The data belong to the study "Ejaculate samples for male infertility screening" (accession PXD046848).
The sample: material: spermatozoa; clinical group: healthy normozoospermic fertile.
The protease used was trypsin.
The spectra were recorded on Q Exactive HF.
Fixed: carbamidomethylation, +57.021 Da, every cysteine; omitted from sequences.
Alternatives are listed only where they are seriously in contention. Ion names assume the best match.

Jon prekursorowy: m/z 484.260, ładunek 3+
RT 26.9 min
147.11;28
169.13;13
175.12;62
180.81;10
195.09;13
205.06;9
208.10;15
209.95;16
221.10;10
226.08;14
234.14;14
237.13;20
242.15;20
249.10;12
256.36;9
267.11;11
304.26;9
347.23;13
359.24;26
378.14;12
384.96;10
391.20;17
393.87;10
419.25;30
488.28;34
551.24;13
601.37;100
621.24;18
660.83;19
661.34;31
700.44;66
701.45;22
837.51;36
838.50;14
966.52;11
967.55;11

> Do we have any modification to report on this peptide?
Negative.

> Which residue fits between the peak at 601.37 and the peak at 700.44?
The observed gap, 99.07, agrees with the residue mass of valine (V), 99.07.

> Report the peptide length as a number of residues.
It contains 12 residues.

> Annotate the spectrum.
y(1)+ at 175.12 | y(3)+ at 359.24 | y(4)+ at 488.28 | y(5)+ at 601.37 | y(6)+ at 700.44 | y(7)+ at 837.51 | y(7)++ at 419.25 | b(2)+ at 242.15 | y(11)-NH3++ at 660.83 | int. HV at 237.13 | int. EH-H2O at 249.10 | int. EH at 267.11

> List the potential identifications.
#1 LQNEEHVIEALR - confident

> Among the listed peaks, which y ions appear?
y1, y3, y4, y5, y6 and y7.

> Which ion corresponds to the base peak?
At m/z 601.37 the ion is y(5)+, which denotes the last 5 residues (IEALR), charge 1+.

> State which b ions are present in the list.
b2.